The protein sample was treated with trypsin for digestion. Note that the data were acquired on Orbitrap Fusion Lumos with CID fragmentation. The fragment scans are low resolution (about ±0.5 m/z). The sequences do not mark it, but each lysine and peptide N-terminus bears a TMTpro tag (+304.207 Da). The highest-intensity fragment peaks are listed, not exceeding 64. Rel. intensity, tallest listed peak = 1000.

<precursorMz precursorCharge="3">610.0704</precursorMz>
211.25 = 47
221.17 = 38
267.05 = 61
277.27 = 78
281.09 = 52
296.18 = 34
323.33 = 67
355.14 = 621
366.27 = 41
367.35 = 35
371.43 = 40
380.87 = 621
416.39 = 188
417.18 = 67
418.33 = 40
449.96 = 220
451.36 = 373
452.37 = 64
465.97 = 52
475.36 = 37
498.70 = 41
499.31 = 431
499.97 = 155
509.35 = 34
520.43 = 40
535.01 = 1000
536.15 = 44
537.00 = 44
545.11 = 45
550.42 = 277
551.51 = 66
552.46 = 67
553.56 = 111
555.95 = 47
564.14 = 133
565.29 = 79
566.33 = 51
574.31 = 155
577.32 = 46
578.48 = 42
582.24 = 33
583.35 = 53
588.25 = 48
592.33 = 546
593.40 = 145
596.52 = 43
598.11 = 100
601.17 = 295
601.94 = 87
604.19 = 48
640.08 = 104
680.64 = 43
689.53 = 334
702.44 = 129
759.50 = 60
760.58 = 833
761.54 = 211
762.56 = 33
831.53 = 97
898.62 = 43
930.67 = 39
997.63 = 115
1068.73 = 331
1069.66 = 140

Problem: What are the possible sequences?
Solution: AVVQPVVAPIVK, 99%

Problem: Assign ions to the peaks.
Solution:
* 451.36 = y1+
* 550.42 = y2+
* 760.58 = y4+
* 380.87 = y4++
* 831.53 = y5+
* 416.39 = y5++
* 930.67 = y6+
* 465.97 = y6++
* 564.14 = y8++
* 475.36 = b2+
* 574.31 = b3+
* 702.44 = b4+
* 898.62 = b6+
* 449.96 = b6++
* 997.63 = b7+
* 499.31 = b7++
* 1068.73 = b8+
* 535.01 = b8++
* 583.35 = b9++
* 640.08 = b10++
* 689.53 = b11++
* 452.37 = y1+ 13C
* 551.51 = y2+ 13C
* 761.54 = y4+ 13C
* 1069.66 = b8+ 13C

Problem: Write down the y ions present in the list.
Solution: y1, y2, y4, y5, y6 and y8.

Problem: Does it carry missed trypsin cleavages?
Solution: Zero missed sites.

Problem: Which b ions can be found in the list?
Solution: b2, b3, b4, b6, b7, b8, b9, b10 and b11.